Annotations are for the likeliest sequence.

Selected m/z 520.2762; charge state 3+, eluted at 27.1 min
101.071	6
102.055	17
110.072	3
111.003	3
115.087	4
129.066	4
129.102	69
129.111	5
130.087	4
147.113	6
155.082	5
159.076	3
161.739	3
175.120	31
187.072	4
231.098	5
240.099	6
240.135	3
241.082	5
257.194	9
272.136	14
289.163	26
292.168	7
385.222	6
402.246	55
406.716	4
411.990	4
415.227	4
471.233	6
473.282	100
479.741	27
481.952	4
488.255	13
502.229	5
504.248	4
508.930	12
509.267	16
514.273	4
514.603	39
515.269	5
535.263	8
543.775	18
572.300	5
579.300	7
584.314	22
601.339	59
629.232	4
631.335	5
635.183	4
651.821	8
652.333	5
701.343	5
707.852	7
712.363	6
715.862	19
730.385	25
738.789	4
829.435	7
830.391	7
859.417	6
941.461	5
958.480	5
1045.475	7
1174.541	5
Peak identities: 473.282 = y4, 129.102 = b2^2+, 601.339 = y5, 402.246 = y3, 514.603 = precursor-17^3+, 175.120 = y1, 479.741 = b8^2+, 289.163 = y2, 730.385 = y6, 584.314 = y5-17, 715.862 = y12^2+, 543.775 = b9^2+, 102.055 = imm. E, 272.136 = y2-17, 257.194 = b2, 651.821 = y11^2+, 535.263 = b9-17^2+, 829.435 = b7, 1045.475 = y9, 579.300 = b10^2+, 101.071 = imm. Q, 859.417 = y7, 385.222 = y3-17, 471.233 = b8-17^2+, 712.363 = y6-18, 958.480 = b8, 941.461 = b8-17, 1174.541 = y10, 415.227 = b7^2+, 514.273 = precursor-18^3+, 406.716 = b7-17^2+, 187.072 = internal-EG, 159.076 = internal-EG-28
Proposed peptides:
* KKKEGEEEQAINR: very strong
Modifications: none; Formula: C64H111N21O24; Monoisotopic mass: 1557.8111 Da; Precursor error: -2.8 ppm; From protein: HEAT repeat-containing protein 1 (HEATR1, Q9H583); Residues: 1655-1667; Organism: Homo sapiens; Neutral mass: 1557.807 Da

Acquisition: The sample material stems from Homo sapiens. The sample: material: cell line; strain: PEO1. Proteolytic enzyme: trypsin. Fragmentation type: HCD.